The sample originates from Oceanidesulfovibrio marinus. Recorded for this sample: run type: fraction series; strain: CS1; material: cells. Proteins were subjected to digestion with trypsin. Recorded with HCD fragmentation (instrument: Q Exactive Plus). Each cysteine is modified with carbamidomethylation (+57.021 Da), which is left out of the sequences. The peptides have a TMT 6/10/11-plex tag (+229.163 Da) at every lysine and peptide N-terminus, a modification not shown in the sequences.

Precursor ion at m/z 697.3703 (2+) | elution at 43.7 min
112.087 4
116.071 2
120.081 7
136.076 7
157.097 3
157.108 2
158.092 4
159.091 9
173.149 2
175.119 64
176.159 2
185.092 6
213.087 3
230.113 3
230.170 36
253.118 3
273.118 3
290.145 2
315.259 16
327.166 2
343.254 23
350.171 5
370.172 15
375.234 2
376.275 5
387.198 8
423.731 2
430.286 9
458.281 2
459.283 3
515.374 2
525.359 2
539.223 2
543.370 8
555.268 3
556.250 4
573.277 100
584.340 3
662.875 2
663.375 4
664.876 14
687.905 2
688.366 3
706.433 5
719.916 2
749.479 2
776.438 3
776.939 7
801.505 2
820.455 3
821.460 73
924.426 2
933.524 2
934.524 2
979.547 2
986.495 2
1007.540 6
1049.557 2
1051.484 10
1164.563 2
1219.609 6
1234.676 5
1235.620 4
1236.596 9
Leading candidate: ISLYDWPDR
Conf.: 99%
Molecular formula: C62[13C]4H97N14[15N]O18
Calculated monoisotopic mass: 1392.7241 Da
Matched intensity: 79%
Bonds covered: 8 of 8
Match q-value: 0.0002
Neutral mass: 1392.726 Da
Order not fixed by the main ion series: none
Peak labels:
m/z 175.119: y1
m/z 290.145: y2
m/z 387.198: y3
m/z 573.277: y4
m/z 1051.484: y8
m/z 343.254: b1
m/z 430.286: b2
m/z 543.370: b3
m/z 706.433: b4
m/z 821.460: b5
m/z 1007.540: b6
m/z 1219.609: b8
m/z 157.108: y1-H2O
m/z 158.092: y1-NH3
m/z 273.118: y2-NH3
m/z 370.172: y3-NH3
m/z 555.268: y4-H2O
m/z 556.250: y4-NH3
m/z 525.359: b3-H2O
m/z 315.259: a1
m/z 515.374: a3
m/z 979.547: a6
m/z 688.366: p-H2O++
m/z 185.092: internal PD-CO
m/z 213.087: internal PD
m/z 112.087: Imm-R-NH3
m/z 136.076: Imm-Y
m/z 159.091: Imm-W
m/z 230.170: tag ion